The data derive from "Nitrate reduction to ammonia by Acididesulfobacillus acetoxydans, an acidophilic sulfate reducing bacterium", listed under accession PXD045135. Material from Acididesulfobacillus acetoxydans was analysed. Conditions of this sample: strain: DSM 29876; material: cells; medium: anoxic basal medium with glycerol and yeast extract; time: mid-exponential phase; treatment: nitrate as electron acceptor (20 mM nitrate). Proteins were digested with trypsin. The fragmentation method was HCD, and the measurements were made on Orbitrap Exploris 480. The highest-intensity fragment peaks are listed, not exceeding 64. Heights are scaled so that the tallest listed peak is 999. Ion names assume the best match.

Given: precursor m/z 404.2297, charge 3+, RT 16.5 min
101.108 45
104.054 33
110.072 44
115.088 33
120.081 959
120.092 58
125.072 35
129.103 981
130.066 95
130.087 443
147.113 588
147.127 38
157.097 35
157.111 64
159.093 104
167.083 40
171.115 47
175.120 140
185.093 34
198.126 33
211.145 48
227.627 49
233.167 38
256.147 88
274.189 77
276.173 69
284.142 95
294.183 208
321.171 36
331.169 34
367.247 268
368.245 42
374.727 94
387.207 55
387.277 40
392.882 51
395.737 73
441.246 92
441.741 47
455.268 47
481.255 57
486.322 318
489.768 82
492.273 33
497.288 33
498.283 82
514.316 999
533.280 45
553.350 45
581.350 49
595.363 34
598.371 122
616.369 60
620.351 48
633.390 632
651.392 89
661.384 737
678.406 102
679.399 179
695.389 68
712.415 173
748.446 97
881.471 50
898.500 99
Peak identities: y6 (712.42), y1 (175.12), y5 (598.37), immonium W (159.09), y7 (898.50), y7-NH3 2+ (441.25), y8 2+ (498.28), y8-NH3 2+ (489.77), y2 (274.19), y6-NH3 (695.39), y1-H2O (157.11), b4-H2O (481.26), y7-NH3 (881.47), y5-NH3 (581.35), y9-NH3 2+ (533.28), a1 (101.11), y3 (387.28), b3 2+ (157.10), b2-H2O (198.13)
Peptide: KSPWNQT(-h2o)LVR
Certainty: 0.40
Runners-up: none of these - 0.60